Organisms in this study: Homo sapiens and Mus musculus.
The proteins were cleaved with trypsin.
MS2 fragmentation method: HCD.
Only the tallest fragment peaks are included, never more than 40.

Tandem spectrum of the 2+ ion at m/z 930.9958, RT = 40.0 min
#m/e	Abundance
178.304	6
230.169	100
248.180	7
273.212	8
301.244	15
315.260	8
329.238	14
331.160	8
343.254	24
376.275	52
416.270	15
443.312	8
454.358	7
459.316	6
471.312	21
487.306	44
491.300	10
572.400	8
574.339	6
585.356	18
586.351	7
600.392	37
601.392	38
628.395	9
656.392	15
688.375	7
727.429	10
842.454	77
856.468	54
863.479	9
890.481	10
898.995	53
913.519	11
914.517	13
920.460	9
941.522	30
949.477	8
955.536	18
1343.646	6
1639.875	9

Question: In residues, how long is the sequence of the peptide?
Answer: The peptide has 13 residues.

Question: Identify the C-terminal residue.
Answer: The residue is lysine (K).

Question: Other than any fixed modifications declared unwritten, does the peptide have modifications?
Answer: Yes. Present: a TMT 6/10/11-plex tag on the N-terminus, oxidation on M11 and a TMT 6/10/11-plex tag on K13.

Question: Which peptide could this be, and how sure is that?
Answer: (+229.16)-LQNAADVPANM(+15.99)DK(+229.16) - 99%

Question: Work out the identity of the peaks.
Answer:
230.17,intact tag
315.26,a1
343.25,b1
376.28,y1
471.31,b2
491.30,y2
574.34,y3-64
585.36,b3
628.40,a4
656.39,b4
727.43,b5
842.45,b6
856.47,y6-64
899.00,prec-64^2
941.52,b7
955.54,y7-64

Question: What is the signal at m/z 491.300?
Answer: m/z 491.300 is y2: the last 2 residues (DK), charge 1+.

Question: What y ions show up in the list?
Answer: y1 and y2.

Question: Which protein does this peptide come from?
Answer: Cytosolic purine 5'-nucleotidase (Nt5c2, Q3V1L4, Mus musculus), residues 9 to 21.